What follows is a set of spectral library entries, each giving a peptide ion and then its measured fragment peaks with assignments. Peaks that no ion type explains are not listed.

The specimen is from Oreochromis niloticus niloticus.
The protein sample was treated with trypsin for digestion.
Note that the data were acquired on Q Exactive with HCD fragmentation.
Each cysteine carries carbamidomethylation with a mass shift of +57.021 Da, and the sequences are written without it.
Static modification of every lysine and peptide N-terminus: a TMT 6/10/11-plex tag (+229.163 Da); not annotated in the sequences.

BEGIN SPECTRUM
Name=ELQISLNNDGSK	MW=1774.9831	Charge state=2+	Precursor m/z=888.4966
m/z (Th)	RA	Ion
230.170	100	whole tag
331.218	15	a1
359.213	40	b1
376.276	29	y1
444.301	4	a2
463.307	4	y2
472.296	24	b2
520.329	48	y3
572.358	4	a3
600.355	41	b3
685.444	8	a4
713.439	16	b4
749.397	5	y5
800.470	10	b5
863.439	11	y6
879.988	12	parent-NH3++
895.550	4	b6-H2O
1063.556	15	y8
1176.641	5	y9
1256.678	4	b9
END SPECTRUM
Estimated probability: 0.99

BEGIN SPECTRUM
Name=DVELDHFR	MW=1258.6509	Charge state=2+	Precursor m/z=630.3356
m/z (Th)	RA	Ion
102.056	8	imm(E)
110.072	93	imm(H)
112.087	8	imm(R-NH3)
120.081	17	imm(F)
158.093	11	y1-NH3
175.119	67	y1
230.171	60	whole tag
285.135	12	int. HF
305.161	8	y2-NH3
322.188	10	y2
345.198	32	b1
416.272	7	a2
442.221	11	y3-NH3
444.267	13	b2
459.247	100	y3
469.744	16	b6++
545.316	6	a3
573.310	27	b3
621.328	7	parent-H2O++
621.823	12	parent-NH3++
686.395	9	b4
687.354	6	y5
801.421	78	b5
915.470	14	y7
938.480	8	b6
END SPECTRUM
Estimated probability: 0.99

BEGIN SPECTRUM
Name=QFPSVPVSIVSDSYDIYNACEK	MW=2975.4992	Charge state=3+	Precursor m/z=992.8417
m/z (Th)	RA	Ion
120.081	11	imm(F)
136.076	23	imm(Y)
169.133	14	int. VP-CO
173.128	6	int. SI-CO
197.128	14	int. VP
201.123	12	int. SI
230.170	39	whole tag
266.150	57	int. PSV-H2O
284.160	26	int. PSV
358.228	18	b1
366.129	8	int. DSY
376.275	33	y1
397.244	6	int. PVSI
505.296	19	b2
505.322	7	y2
665.349	27	y3
671.371	7	b4-H2O
689.381	23	b4
736.386	22	y4
760.455	23	a5
770.439	9	b5-H2O
788.450	100	b5
850.428	28	y5
984.572	11	b7
1013.492	36	y6
1053.591	18	b8-H2O
1071.603	15	b8
1126.574	9	y7
1184.687	9	b9
1241.601	10	y8
1283.758	7	b10
END SPECTRUM
Estimated probability: 0.99